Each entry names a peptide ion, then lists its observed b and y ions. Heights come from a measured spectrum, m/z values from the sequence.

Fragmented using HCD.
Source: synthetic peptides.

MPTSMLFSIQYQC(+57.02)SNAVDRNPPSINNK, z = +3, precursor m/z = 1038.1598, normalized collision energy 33
147.113; I=26 y1 | 229.101; I=20 b2 | 261.156; I=49 y2 | 330.148; I=46 b3 | 375.199; I=49 y3 |
417.180; I=74 b4 | 488.283; I=17 y4 | 548.221; I=23 b5 | 661.305; I=20 b6 | 672.367; I=34 y6 |
769.420; I=100 y7 | 843.405; I=6 y15(2+) | 883.463; I=9 y8 | 895.405; I=9 b8 | 988.966; I=9 y17(2+) |
1008.489; I=6 b9 | 1154.591; I=26 y10 | 1226.587; I=11 y21(2+) | 1253.660; I=14 y11 | 1283.129; I=9 y22(2+) |
1324.697; I=9 y12 | 1438.740; I=11 y13 | 1525.772; I=17 y14 | 1685.802; I=23 y15 | 1813.861; I=11 y16

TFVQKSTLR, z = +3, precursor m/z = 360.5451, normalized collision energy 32
175.119; I=68 y1 | 249.123; I=14 b2 | 288.203; I=17 y2 | 302.692; I=4 y5(2+) | 366.722; I=4 y6(2+) |
389.251; I=21 y3 | 416.256; I=10 y7(2+) | 476.283; I=99 y4 | 489.790; I=6 y8(2+) | 604.378; I=100 y5 |
732.436; I=45 y6 | 831.505; I=3 y7

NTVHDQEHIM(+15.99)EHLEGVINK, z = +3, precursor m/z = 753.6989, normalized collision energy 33
147.113; I=44 y1 | 216.098; I=50 b2 | 261.156; I=100 y2 | 315.166; I=15 b3 | 374.240; I=35 y3 |
452.225; I=16 b4 | 455.261; I=5 y8(2+) | 481.210; I=23 b8(2+) | 530.330; I=25 y5 | 537.752; I=5 b9(2+) |
567.252; I=19 b5 | 593.300; I=5 y10(2+) | 611.269; I=10 b10(2+) | 649.842; I=5 y11(2+) | 659.372; I=23 y6 |
695.311; I=12 b6 | 744.320; I=39 b12(2+) | 772.456; I=14 y7 | 800.862; I=15 b13(2+) | 824.353; I=22 b7 |
846.922; I=4 y14(2+) | 865.384; I=17 b14(2+) | 893.894; I=45 b15(2+) | 904.436; I=33 y15(2+) | 909.515; I=15 y8 |
943.429; I=30 b16(2+) | 961.412; I=17 b8 | 972.965; I=47 y16(2+) | 999.971; I=11 b17(2+) | 1022.499; I=13 y17(2+) |
1038.558; I=12 y9 | 1074.496; I=9 b9 | 1185.593; I=11 y10

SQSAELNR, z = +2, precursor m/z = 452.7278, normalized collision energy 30
175.119; I=28 y1 | 216.098; I=31 b2 | 289.162; I=11 y2 | 303.130; I=4 b3 | 402.246; I=13 y3 |
531.289; I=16 y4 | 602.326; I=25 y5 | 689.358; I=100 y6 | 817.416; I=39 y7

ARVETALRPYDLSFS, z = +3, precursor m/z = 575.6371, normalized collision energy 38
106.050; I=13 y1 | 228.146; I=4 b2 | 253.118; I=12 y2 | 449.267; I=9 b8(2+) | 456.257; I=4 b4 |
557.304; I=2 b5 | 579.325; I=3 b10(2+) | 628.341; I=6 b6 | 636.838; I=100 b11(2+) | 693.380; I=12 b12(2+) |
736.896; I=22 b13(2+) | 741.425; I=2 b7 | 810.431; I=1 b14(2+)

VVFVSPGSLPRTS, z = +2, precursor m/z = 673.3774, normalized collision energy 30
106.050; I=1 y1 | 199.144; I=41 b2 | 346.213; I=56 b3 | 407.725; I=18 y8(2+) | 445.281; I=9 b4 |
451.241; I=17 y9(2+) | 460.251; I=3 y4 | 500.775; I=1 y10(2+) | 532.313; I=4 b5 | 574.309; I=1 y11(2+) |
660.367; I=4 y6 | 717.389; I=8 y7 | 814.442; I=75 y8 | 901.474; I=100 y9 | 1000.542; I=21 y10 |
1147.611; I=22 y11

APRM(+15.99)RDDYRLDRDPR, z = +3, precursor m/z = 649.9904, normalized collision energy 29
175.119; I=4 y1 | 272.172; I=100 y2 | 543.300; I=2 y4 | 545.791; I=10 y8(2+) | 603.305; I=8 y9(2+) |
703.336; I=4 b11(2+) | 743.362; I=6 b6 | 781.386; I=3 b12(2+) | 838.900; I=27 b13(2+) | 858.389; I=3 b7

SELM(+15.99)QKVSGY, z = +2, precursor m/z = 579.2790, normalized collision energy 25
182.081; I=48 y1 | 217.082; I=56 b2 | 239.103; I=46 y2 | 326.135; I=42 y3 | 330.166; I=24 b3 |
414.700; I=6 y7(2+) | 416.715; I=3 b7(2+) | 425.203; I=5 y4 | 460.231; I=5 b8(2+) | 471.242; I=100 y8(2+) |
477.201; I=18 b4 | 488.742; I=9 b9(2+) | 535.763; I=3 y9(2+) | 553.298; I=19 y5 | 605.260; I=8 b5 |
681.357; I=39 y6 | 733.355; I=8 b6 | 828.392; I=52 y7 | 832.423; I=54 b7 | 919.455; I=35 b8 |
941.476; I=42 y8 | 976.477; I=19 b9

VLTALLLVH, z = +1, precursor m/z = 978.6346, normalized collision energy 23
156.077; I=6 y1 | 255.145; I=5 y2 | 368.229; I=21 y3 | 385.245; I=5 b4 | 481.313; I=10 y4 |
498.329; I=15 b5 | 594.397; I=6 y5 | 611.413; I=66 b6 | 665.434; I=7 y6 | 724.497; I=100 b7 |
766.482; I=4 y7 | 823.565; I=92 b8

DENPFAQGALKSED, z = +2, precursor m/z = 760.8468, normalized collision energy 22
134.045; I=2 y1 | 245.077; I=62 b2 | 263.087; I=12 y2 | 350.119; I=43 y3 | 359.120; I=59 b3 |
456.173; I=10 b4 | 478.214; I=55 y4 | 533.264; I=1 y10(2+) | 581.791; I=100 y11(2+) | 591.298; I=29 y5 |
603.241; I=16 b5 | 629.807; I=16 b12(2+) | 638.812; I=71 y12(2+) | 662.336; I=10 y6 | 674.278; I=32 b6 |
694.328; I=45 b13(2+) | 703.333; I=4 y13(2+) | 719.357; I=63 y7 | 802.337; I=27 b7 | 847.416; I=32 y8 |
859.358; I=7 b8 | 918.453; I=31 y9 | 930.395; I=23 b9 | 1043.479; I=34 b10 | 1065.521; I=9 y10 |
1162.574; I=69 y11 | 1171.574; I=12 b11 | 1258.606; I=10 b12 | 1276.617; I=9 y12

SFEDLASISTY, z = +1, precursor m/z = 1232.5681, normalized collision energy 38
182.081; I=8 y1 | 235.108; I=100 b2 | 283.129; I=10 y2 | 364.150; I=35 b3 | 479.177; I=76 b4 |
592.261; I=11 b5 | 663.298; I=4 b6 | 750.330; I=1 b7

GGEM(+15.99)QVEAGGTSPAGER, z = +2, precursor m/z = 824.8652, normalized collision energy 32
115.050; I=3 b2 | 175.119; I=12 y1 | 244.093; I=23 b3 | 304.162; I=2 y2 | 361.183; I=10 y3 |
391.128; I=28 b4 | 432.220; I=3 y4 | 519.187; I=15 b5 | 529.273; I=35 y5 | 616.305; I=20 y6 |
618.255; I=13 b6 | 717.353; I=9 y7 | 747.298; I=4 b7 | 774.374; I=22 y8 | 818.335; I=4 b8 |
831.396; I=77 y9 | 875.356; I=1 b9 | 902.433; I=67 y10 | 1031.475; I=100 y11 | 1130.544; I=34 y12 |
1258.602; I=13 y13

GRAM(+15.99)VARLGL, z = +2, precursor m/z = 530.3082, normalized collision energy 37
132.102; I=44 y1 | 189.123; I=62 y2 | 214.130; I=56 b2 | 285.167; I=12 b3 | 302.207; I=12 y3 |
379.708; I=25 b7(2+) | 432.202; I=12 b4 | 458.309; I=19 y4 | 464.761; I=12 b9(2+) | 529.346; I=88 y5 |
531.271; I=19 b5 | 602.308; I=12 b6 | 628.414; I=100 y6 | 775.449; I=12 y7 | 846.487; I=19 y8